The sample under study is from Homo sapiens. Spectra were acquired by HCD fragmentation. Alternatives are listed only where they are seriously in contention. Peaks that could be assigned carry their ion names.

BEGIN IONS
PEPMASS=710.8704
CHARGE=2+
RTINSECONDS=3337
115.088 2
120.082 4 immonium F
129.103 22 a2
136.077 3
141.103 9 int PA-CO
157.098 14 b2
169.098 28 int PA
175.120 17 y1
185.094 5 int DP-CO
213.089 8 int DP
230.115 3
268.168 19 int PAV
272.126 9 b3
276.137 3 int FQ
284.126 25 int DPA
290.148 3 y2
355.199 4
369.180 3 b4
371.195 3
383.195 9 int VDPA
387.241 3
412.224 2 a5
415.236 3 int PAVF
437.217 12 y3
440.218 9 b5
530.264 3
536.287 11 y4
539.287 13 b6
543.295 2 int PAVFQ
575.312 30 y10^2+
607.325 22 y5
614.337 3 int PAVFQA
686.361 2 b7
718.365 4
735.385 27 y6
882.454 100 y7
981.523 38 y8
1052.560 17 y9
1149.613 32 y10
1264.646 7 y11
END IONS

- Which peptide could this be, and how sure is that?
  GVDPAVFQAVFDR, 99%

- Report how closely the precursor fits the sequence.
  The calculated value is m/z 710.8646, and the resulting error is +8.1 ppm.